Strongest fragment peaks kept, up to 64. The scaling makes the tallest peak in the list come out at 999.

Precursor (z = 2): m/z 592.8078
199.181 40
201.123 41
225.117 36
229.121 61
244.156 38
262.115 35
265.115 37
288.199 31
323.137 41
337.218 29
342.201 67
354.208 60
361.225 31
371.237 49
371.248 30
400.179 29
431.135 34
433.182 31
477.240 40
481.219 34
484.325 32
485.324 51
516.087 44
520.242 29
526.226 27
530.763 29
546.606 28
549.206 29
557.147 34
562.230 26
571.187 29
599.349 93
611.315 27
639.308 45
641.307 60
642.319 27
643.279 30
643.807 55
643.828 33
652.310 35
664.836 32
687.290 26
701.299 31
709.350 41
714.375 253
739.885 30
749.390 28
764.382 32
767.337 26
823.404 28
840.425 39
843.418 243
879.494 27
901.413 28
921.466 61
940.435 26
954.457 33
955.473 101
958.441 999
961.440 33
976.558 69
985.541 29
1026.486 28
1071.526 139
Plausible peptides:
* LIDEDDIPVR (confident)
Modified residues: none | Calculated mass: 1183.6085 Da | Precursor error: -6.3 ppm | Backbone bonds with an ion: 7 of 9 | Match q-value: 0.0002 | Observed mass: 1183.601 Da | Stretches of unproven order: P8-R10
Peaks accounted for: 199.18 a2, 342.20 b3, 354.21 y3-NH3, 371.24 y3, 484.33 y4, 599.35 y5, 701.30 b6, 714.38 y6, 843.42 y7, 940.44 y8-H2O, 958.44 y8, 1071.53 y9

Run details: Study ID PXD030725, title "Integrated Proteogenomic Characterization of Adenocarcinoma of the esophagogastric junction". The sample was obtained from Homo sapiens. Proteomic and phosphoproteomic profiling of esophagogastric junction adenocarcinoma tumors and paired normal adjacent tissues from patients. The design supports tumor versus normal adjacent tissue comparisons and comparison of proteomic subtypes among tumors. Sample details: material: esophagogastric junction tissue. The enzyme used for digestion was trypsin. MS instrument: autoflex.